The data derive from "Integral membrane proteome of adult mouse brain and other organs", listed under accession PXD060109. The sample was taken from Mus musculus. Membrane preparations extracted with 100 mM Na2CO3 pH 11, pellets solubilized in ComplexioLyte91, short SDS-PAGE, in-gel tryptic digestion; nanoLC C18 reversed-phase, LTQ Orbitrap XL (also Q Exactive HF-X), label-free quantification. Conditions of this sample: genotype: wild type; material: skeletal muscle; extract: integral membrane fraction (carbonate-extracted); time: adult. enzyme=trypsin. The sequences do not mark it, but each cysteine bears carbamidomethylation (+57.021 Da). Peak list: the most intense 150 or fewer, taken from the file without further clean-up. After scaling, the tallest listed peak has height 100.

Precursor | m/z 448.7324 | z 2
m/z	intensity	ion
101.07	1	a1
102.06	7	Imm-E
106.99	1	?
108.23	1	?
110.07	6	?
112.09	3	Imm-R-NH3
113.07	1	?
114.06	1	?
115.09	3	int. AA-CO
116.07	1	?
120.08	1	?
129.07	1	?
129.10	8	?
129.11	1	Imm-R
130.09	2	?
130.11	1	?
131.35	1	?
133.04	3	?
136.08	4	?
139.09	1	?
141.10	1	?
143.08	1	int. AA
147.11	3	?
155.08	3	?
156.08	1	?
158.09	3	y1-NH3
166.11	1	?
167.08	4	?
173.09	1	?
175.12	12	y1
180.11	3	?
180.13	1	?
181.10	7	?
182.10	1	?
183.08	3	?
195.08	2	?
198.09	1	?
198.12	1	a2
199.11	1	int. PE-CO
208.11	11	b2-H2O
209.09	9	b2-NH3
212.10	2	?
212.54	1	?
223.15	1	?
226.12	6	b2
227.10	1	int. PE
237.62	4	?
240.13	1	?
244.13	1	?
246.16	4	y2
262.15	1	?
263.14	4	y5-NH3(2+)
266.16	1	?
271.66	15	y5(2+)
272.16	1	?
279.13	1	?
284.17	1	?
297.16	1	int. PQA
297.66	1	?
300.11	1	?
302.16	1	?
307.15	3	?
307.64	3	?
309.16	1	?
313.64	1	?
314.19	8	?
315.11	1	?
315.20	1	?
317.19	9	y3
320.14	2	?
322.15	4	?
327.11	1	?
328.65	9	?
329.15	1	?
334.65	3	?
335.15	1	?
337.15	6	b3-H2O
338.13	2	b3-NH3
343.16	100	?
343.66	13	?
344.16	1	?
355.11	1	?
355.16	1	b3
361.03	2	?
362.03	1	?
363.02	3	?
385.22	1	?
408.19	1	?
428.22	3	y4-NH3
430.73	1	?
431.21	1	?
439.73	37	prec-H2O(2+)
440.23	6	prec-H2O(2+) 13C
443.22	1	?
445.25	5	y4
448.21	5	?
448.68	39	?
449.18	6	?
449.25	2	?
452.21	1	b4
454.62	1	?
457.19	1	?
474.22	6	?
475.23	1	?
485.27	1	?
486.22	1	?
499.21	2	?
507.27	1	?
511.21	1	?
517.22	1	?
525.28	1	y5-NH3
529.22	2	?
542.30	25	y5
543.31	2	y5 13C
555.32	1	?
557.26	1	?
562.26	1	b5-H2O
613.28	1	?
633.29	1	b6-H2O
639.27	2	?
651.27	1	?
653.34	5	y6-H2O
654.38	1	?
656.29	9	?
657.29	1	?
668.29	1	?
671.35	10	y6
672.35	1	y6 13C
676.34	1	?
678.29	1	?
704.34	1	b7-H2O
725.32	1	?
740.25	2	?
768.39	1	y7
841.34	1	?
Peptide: QPEPQAAR
Posterior probability: 0.99
Alternatives: -
Molecular formula: C37H61N13O13
Calculated mass: 895.4512 Da
Precursor mass error: -1.0 ppm
Matched intensity: 38%
Backbone bonds with an ion: 7 of 7
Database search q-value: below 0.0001
Source protein: Transmembrane protein 233 (Tmem233, A0A0A0MQE1)
Protein's organism: Mus musculus
Neutral mass: 895.450 Da
Residues whose order the peaks leave open: none